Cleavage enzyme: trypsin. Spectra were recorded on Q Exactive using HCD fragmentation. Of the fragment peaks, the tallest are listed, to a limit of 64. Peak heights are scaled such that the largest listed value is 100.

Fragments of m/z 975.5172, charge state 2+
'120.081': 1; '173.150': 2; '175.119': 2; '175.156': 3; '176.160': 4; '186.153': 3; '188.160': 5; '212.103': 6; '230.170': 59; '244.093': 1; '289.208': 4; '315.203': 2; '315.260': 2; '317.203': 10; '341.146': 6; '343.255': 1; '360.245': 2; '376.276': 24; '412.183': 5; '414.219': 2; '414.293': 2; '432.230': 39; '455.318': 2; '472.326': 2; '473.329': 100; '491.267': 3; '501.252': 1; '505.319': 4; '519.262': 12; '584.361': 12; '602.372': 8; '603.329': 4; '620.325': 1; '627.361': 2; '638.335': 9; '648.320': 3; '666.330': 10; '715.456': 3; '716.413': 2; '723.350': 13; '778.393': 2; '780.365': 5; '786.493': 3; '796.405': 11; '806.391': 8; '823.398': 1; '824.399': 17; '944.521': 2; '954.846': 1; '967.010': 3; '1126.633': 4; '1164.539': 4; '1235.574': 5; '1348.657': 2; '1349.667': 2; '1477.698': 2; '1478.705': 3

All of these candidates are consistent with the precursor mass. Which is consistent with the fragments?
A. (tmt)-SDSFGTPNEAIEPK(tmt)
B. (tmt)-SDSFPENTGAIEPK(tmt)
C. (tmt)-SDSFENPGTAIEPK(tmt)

(tmt)-SDSFGTPNEAIEPK(tmt), listed as A. Tally of matched b and y ions: 16 for A, 13 for B and 13 for C.

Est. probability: 0.99
Explained peaks: 473.329 (y_2), 230.170 (tag ion), 432.230 (b_2), 376.276 (y_1), 824.399 (b_6), 723.350 (b_5), 584.361 (y_3-H2O), 519.262 (b_3), 796.405 (a_6), 666.330 (b_4), 317.203 (b_1), 638.335 (a_4), 602.372 (y_3), 806.391 (b_6-H2O), 341.146 (internal PNE), 212.103 (internal PN), 1235.574 (b_10), 412.183 (internal PNEA), 1126.633 (y_8), 1164.539 (b_9), 289.208 (a_1), 715.456 (y_4), 786.493 (y_5), 491.267 (a_3), 1478.705 (b_12 13C), 967.010 (parent-NH3 2+), 648.320 (b_4-H2O), 455.318 (y_2-H2O), 1477.698 (b_12), 1349.667 (b_11 13C), 1348.657 (b_11), 414.219 (b_2-H2O), 501.252 (b_3-H2O), 120.081 (immonium F), 244.093 (internal NE)